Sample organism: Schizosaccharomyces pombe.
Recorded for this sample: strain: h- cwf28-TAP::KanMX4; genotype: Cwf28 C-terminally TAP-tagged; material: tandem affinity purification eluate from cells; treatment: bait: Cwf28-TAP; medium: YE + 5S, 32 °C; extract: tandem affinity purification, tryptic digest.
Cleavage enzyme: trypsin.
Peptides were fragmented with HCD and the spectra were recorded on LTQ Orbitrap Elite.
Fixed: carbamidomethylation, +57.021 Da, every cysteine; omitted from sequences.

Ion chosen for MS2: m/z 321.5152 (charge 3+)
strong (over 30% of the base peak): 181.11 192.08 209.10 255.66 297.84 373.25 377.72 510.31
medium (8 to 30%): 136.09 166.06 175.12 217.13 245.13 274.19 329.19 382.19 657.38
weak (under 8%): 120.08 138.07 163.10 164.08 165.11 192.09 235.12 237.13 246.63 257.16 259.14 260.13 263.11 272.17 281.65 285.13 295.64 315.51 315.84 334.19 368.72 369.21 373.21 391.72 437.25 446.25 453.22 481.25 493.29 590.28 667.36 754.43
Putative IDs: {"AHPFHVVR": "99%"}
Molecular formula: C45H67N15O9
Error: -0.9 ppm
Intensity explained: 82%
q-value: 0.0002
Measured neutral mass: 961.524 Da
Annotated peaks: 175.12 y1, 274.19 y2, 373.25 y3, 510.31 y4, 255.66 y4^2+, 657.38 y5, 329.19 y5^2+, 754.43 y6, 377.72 y6^2+, 446.25 y7^2+, 297.84 y7^3+, 209.10 b2, 453.22 b4, 590.28 b5, 295.64 b5^2+, 257.16 y2-NH3, 493.29 y4-NH3, 181.11 a2, 315.51 prec-H2O^3+, 315.84 prec-NH3^3+, 217.13 int PF-CO, 235.12 int HP, 237.13 int HV, 245.13 int PF, 285.13 int FH, 382.19 int HPF, 481.25 int PFHV, 120.08 imm(F)